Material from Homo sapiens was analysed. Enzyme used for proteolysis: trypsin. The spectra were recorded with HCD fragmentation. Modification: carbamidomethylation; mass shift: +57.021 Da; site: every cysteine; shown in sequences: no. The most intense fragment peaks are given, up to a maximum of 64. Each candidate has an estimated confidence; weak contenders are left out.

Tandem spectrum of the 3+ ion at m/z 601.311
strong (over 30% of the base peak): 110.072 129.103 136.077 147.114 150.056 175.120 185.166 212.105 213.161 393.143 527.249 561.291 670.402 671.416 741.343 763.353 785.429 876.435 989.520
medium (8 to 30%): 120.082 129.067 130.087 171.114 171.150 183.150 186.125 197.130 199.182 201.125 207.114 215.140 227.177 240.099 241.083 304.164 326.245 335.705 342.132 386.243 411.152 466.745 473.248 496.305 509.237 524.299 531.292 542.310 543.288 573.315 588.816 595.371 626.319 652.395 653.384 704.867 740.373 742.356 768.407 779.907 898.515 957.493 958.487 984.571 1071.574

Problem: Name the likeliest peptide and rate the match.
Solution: (pyro)-QETSVVNYIDQRPAAK
Posterior probability: 0.99
Lower-ranked matches: nothing close

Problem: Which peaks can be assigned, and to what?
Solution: y1+ 147.114 | y4+ 386.243 | y6+ 670.402 | y6++ 335.705 | y7+ 785.429 | y8+ 898.515 | y9++ 531.292 | b2+ 241.083 | b3+ 342.132 | b7+ 741.343 | y1-H2O+ 129.103 | y1-NH3+ 130.087 | y2-NH3+ 201.125 | y7-NH3+ 768.407 | b4-H2O+ 411.152 | imm. Y 136.077

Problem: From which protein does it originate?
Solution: Proton-activated chloride channel (PACC1, Q9H813), residues 260 to 275.

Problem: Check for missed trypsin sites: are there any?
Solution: No.

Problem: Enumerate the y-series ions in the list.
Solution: y1, y4, y6, y7, y8 and y9.